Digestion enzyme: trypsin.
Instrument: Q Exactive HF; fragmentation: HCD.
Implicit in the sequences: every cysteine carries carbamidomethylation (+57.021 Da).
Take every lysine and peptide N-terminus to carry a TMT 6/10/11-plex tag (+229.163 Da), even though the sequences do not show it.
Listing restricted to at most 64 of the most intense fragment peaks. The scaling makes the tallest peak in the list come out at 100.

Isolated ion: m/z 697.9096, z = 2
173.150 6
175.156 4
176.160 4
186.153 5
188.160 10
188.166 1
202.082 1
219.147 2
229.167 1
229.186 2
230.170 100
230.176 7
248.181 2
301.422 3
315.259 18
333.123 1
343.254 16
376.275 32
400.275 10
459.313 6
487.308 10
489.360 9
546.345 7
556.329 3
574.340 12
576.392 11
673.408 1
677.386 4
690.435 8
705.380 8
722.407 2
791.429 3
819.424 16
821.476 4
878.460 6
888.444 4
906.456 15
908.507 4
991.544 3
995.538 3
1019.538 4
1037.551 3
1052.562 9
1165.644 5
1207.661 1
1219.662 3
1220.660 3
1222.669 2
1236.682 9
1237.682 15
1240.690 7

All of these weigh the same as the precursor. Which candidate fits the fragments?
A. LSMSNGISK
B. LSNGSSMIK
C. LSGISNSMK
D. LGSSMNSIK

Select D (LGSSMNSIK). Tally of matched b and y ions: 6 for A, 6 for B, 6 for C and 16 for D.

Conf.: 99%
Assigned peaks: [(202.082, "int NS"), (230.170, "tag ion"), (315.259, "a(1)"), (333.123, "int SMN"), (343.254, "b(1)"), (376.275, "y(1)"), (400.275, "b(2)"), (459.313, "a(3)"), (487.308, "b(3)"), (489.360, "y(2)"), (546.345, "a(4)"), (556.329, "b(4)-H2O"), (574.340, "b(4)"), (576.392, "y(3)"), (673.408, "y(4)-NH3"), (677.386, "a(5)"), (690.435, "y(4)"), (705.380, "b(5)"), (791.429, "a(6)"), (819.424, "b(6)"), (821.476, "y(5)"), (878.460, "a(7)"), (888.444, "b(7)-H2O"), (906.456, "b(7)"), (908.507, "y(6)"), (991.544, "a(8)"), (995.538, "y(7)"), (1019.538, "b(8)"), (1052.562, "y(8)")]